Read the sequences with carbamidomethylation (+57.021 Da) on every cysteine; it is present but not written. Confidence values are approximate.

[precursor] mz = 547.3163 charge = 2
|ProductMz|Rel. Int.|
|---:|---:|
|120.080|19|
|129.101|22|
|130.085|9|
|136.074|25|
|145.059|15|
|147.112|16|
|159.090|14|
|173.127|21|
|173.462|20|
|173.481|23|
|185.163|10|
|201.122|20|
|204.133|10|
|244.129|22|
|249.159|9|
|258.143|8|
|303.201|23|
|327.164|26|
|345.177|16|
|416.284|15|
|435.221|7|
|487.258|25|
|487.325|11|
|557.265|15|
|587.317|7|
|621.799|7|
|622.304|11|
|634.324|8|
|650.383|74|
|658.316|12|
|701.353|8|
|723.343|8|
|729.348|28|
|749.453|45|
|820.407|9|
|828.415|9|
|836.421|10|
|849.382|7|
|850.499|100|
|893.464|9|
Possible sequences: {"SGVTVYALGVK": "secure"}
PTMs: none | Molecular formula: C50H84N12O15 | Matched intensity: 63% | Bonds covered: 8 of 10 | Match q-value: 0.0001 | Protein match: Collagen alpha-6(VI) chain (H4Q32_017381, A0ABQ8LZM1) | Residues: 489-499 | Residues the ladder does not order: S1-G2, G9-V10
Ion assignments:
  147.112 y1
  303.201 y3
  416.284 y4
  487.325 y5
  650.383 y6
  749.453 y7
  850.499 y8
  145.059 b2
  244.129 b3
  345.177 b4
  129.101 y1-H2O
  130.085 y1-NH3
  327.164 b4-H2O
  173.127 VT-CO internal
  201.122 VT internal
  258.143 GVT internal
  435.221 TVYA internal
  136.074 imm. Y
Looks chimeric with: TSRPDTAVIYDAGEKFEVGK, charge 4, m/z 546.53; its peaks: y2 204.133, b5 557.265, b6 658.316, b7 729.348, b8 828.415, y8 893.464

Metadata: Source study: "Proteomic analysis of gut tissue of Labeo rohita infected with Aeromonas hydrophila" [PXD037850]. Sample species: Labeo rohita. Sample details: material: intestine tissue; treatment: vehicle (PBS injection); time: 48 hours post infection. Peptides were produced with trypsin as the protease. Acquired on Orbitrap Fusion with HCD.